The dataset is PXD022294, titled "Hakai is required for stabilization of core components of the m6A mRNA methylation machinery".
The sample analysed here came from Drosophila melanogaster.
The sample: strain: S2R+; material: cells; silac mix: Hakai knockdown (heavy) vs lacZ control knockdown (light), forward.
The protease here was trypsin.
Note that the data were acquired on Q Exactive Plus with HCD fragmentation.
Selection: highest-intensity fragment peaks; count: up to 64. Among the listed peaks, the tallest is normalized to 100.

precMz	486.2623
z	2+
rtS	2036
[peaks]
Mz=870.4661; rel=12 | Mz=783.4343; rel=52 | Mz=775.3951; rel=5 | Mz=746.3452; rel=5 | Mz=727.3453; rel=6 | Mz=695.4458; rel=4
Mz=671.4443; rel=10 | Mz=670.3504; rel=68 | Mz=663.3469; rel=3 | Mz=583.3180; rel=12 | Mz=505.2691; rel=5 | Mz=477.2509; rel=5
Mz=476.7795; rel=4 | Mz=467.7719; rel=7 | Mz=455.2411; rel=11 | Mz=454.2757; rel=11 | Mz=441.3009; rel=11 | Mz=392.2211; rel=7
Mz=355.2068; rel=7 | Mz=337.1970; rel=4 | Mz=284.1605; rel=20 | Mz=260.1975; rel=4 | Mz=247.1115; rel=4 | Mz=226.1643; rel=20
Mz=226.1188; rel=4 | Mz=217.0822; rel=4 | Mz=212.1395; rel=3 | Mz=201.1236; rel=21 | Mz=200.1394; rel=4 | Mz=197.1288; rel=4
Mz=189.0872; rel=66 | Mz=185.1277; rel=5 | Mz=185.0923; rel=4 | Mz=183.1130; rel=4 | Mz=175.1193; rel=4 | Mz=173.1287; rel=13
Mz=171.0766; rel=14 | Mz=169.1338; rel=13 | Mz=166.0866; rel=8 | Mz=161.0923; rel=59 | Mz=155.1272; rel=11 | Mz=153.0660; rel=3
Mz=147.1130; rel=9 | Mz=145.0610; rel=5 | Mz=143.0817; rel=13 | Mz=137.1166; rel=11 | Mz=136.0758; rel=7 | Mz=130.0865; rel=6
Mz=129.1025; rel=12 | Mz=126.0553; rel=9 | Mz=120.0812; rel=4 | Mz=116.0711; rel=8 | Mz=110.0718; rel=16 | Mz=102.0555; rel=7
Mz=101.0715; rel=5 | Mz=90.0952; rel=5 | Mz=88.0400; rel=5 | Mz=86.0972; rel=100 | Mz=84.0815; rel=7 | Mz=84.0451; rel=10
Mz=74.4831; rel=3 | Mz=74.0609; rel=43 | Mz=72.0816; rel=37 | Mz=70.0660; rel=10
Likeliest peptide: TSLSEVEAK[+8.0142]
Conf.: confident, 99%
Formula: C34[13C]6H70N8[15N]2O17
Precursor mass error: +3.9 ppm
Cleavages seen: 8 of 8
From protein: Stress-induced-phosphoprotein 1 (Stip1, Q9VPN5)
Organism: Drosophila melanogaster
Measured neutral mass: 970.510 Da
Fragment matches: 86.0972 = immonium L/I, 670.3504 = y6+, 189.0872 = b2+, 161.0923 = a2+, 783.4343 = y7+, 74.0609 = a1+, 72.0816 = immonium V, 201.1236 = int(SL), 226.1643 = y2+, 284.1605 = b3-H2O+, 171.0766 = b2-H2O+, 173.1287 = int(SL-CO), 583.3180 = y5+, 870.4661 = y8+, 137.1166 = y1-H2O+, 454.2757 = y4+, 155.1272 = y1+, 84.0451 = immonium E-H2O, 392.2211 = y7++, 355.2068 = y3+, 102.0555 = immonium E, 477.2509 = prec-H2O++, 183.1130 = int(SL-H2O), 337.1970 = y3-H2O+, 217.0822 = int(SE)